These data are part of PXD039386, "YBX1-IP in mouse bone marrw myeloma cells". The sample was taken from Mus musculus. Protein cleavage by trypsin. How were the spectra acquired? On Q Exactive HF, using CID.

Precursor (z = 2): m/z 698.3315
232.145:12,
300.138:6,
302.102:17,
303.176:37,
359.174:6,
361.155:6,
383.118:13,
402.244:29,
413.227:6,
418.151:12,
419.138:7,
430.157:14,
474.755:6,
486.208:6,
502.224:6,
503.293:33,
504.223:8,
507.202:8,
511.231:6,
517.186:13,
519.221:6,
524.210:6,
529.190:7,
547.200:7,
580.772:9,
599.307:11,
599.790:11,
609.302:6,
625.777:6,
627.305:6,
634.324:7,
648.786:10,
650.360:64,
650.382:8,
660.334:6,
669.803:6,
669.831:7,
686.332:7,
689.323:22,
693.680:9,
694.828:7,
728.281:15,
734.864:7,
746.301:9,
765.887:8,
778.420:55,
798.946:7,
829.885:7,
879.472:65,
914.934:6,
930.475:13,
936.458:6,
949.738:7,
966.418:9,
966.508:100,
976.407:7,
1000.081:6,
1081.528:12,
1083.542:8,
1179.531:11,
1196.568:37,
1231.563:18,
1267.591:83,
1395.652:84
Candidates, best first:
1. GAAN[Deamidated]DSTQFTVAGR	0.99
Elemental formula: C57H90N18O23
Calculated mass: 1394.6426 Da
Explained intensity: 68%
Bonds covered: 11 of 13
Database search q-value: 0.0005
Organism: Mus musculus
Order taken from the database: G1-A2, G13-R14
Matched peaks: 232.145 y2, 303.176 y3, 402.244 y4, 419.138 int(N[Deamidated]DST), 430.157 b5, 474.755 y9-H2O++, 503.293 y5, 517.186 b6, 625.777 y12-NH3++, 650.360 y6, 689.323 p-H2O++, 728.281 b8-H2O, 746.301 b8, 778.420 y7, 879.472 y8, 966.508 y9, 976.407 b10-H2O, 1081.528 y10, 1179.531 y11-NH3, 1196.568 y11, 1267.591 y12, 1395.652 p